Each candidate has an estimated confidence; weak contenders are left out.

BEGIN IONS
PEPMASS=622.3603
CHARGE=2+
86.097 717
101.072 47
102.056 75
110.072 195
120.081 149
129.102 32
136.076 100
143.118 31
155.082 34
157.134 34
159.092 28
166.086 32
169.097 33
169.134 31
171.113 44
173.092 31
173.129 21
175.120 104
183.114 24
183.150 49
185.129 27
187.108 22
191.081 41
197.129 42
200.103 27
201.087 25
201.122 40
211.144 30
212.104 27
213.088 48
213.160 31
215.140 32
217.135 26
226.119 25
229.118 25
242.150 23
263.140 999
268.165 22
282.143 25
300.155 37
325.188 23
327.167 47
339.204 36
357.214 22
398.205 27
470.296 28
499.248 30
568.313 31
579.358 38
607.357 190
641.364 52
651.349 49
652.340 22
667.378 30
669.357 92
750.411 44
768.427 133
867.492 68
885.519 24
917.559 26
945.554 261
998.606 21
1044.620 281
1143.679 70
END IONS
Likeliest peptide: no reliable match

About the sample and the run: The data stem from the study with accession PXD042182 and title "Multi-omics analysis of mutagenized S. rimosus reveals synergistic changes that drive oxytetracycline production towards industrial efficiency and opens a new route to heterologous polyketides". The sample under study is from Streptomyces rimosus subsp. rimosus. Recorded for this sample: material: cells. Protease: trypsin. Acquisition instrument: Q Exactive HF. Peaks come from MaxQuant's processed lists, in which most multiply charged fragments are given as 1+.